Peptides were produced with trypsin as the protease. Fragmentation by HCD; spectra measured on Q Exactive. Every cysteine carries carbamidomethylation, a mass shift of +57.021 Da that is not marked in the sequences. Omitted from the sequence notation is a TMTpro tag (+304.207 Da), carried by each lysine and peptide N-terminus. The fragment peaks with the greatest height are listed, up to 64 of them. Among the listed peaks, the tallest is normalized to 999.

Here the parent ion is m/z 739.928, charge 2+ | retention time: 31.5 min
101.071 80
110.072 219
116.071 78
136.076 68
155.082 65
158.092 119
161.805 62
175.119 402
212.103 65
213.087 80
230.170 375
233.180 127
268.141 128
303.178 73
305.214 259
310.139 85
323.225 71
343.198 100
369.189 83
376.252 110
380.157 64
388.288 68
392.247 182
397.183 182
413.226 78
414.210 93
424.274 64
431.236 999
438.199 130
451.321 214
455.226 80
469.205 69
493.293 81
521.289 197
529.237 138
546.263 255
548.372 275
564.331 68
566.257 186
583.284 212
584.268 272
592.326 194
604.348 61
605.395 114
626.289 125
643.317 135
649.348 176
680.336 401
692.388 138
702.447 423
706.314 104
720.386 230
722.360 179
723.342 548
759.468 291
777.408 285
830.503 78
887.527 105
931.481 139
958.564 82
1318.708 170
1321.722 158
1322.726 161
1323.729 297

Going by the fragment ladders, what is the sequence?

The uncharged mass of the precursor at m/z 739.928 (2+) is 1477.841 Da.

Stepping through the y ions from the C-terminus, beginning from water plus a proton (19.018):
y1 451.321: +432.303 = K(+304.21)
y2 548.372: +97.051 = P
y3 605.395: +57.023 = G
y4 702.447: +97.052 = P
y5 759.468: +57.021 = G
y6 830.503: +71.035 = A
y7 887.527: +57.024 = G
y8 958.564: +71.037 = A
Delta (MH+ - last y): 520.28 = perhaps D + T, or E + S, after taking off the terminal +304.21 (order unknown)

We read the b series from the N-terminus, starting from a proton (1.007):
b1 392.247: +391.240 = S with the terminal +304.21
b2 521.289: +129.042 = E
b3 592.326: +71.037 = A
b4 649.348: +57.022 = G
b5 720.386: +71.038 = A
b6 777.408: +57.022 = G
b8 931.481: +154.073 = perhaps G + P (order unknown)
Whole peptide (MH+, less water) minus the last b ion: 529.36 = perhaps K(+304.21) + P (order unknown)

The matched peptide reads SEAGAGPGPK and has a calculated mass of 1477.839 Da.

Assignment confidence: secure
Marked peaks:
GPG internal: 212.10
cleaved tag: 305.21
b1: 392.25
y1: 451.32
a2: 493.29
b2: 521.29
y2: 548.37
a3: 564.33
b3: 592.33
y3: 605.40
b4: 649.35
a5: 692.39
y4: 702.45
b5: 720.39
y5: 759.47
b6: 777.41
y6: 830.50
y7: 887.53
b8: 931.48
y8: 958.56